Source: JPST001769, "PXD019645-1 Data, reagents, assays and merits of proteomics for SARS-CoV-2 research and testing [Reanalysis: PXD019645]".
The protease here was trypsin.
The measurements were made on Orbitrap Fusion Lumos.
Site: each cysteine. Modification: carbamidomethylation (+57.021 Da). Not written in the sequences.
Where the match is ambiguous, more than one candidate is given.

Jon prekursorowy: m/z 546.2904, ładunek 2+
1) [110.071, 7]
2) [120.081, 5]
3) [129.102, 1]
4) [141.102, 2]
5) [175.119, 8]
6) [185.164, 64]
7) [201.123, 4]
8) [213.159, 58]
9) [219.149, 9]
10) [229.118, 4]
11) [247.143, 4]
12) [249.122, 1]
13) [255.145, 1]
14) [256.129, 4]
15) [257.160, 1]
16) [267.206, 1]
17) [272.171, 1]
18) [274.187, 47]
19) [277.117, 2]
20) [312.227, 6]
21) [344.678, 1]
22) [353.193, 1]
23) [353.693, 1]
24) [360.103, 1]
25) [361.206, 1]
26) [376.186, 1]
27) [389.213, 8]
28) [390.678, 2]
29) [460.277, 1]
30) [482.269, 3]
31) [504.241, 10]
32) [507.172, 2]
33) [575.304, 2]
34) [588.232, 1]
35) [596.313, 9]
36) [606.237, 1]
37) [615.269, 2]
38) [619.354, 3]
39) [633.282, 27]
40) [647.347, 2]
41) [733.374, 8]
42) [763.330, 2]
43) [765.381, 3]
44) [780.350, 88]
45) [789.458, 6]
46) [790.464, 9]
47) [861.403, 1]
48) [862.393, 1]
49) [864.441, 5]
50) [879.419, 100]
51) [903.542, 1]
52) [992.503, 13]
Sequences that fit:
#1 VLVFEDDVR, 0.99
Mods: none; Chemical formula: C49H78N12O16; Monoisotopic mass: 1090.5659 Da; Share of listed intensity explained: 84%; Bond coverage: 8 of 8
Ion assignments: 175.119: y1+; 274.187: y2+; 389.213: y3+; 504.241: y4+; 633.282: y5+; 780.350: y6+; 390.678: y6++; 879.419: y7+; 992.503: y8+; 213.159: b2+; 312.227: b3+; 257.160: y2-NH3+; 615.269: y5-H2O+; 763.330: y6-NH3+; 861.403: y7-H2O+; 862.393: y7-NH3+; 185.164: a2+; 219.149: internal VF-CO; 247.143: internal VF; 249.122: internal FE-CO; 277.117: internal FE; 360.103: internal EDD; 376.186: internal VFE; 507.172: internal FEDD; 120.081: imm(F)